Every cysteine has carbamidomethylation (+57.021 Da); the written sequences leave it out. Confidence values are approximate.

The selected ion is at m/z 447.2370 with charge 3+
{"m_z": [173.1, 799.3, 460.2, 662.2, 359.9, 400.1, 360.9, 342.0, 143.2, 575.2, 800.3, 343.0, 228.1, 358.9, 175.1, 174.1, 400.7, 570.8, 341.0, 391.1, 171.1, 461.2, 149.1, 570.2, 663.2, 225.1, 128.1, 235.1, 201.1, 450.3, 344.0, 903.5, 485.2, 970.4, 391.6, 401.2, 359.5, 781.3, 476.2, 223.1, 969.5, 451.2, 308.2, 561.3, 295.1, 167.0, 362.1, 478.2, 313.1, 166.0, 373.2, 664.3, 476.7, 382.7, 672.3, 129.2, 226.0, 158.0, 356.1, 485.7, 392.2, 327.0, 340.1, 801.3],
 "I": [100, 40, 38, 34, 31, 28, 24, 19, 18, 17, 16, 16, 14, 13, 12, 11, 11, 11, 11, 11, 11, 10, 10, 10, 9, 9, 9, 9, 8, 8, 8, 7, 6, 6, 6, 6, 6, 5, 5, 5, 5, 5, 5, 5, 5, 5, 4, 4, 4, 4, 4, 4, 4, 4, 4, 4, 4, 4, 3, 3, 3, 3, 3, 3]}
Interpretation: SIGLGIHSDSPTR [99%]
Formula: C56H94N18O20
Calculated mass: 1338.6892 Da
Explained intensity: 50%
Backbone bonds with an ion: 8 of 12
Protein: Cob(I)yrinic acid a,c-diamide adenosyltransferase (Tery_4685, Q10VS5)
Protein positions: 43-55
Observed mass: 1338.689 Da
Order taken from the database: S1-I2, G3-L4, G5-I6, P11-T12
Annotated peaks: 158.0 -> y1-NH3, 173.1 -> a2, 175.1 -> y1, 201.1 -> b2, 356.1 -> y3-NH3, 373.2 -> y3, 391.1 -> y7-H2O++, 400.1 -> y7++, 460.2 -> y4, 461.2 -> y4 isotope, 485.2 -> y9++, 570.8 -> y11++, 575.2 -> y5, 662.2 -> y6, 663.2 -> y6 isotope, 781.3 -> y7-H2O, 799.3 -> y7, 800.3 -> y7 isotope, 969.5 -> y9

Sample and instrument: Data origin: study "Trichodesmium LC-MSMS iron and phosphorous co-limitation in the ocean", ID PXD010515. The sample was obtained from Trichodesmium erythraeum IMS101. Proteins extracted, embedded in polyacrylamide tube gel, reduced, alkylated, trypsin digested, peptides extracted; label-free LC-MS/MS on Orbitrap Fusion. Conditions of this sample: strain: IMS101. Enzyme used for proteolysis: trypsin. Spectra were acquired on Orbitrap Fusion. The fragment scans are low resolution (about ±0.5 m/z).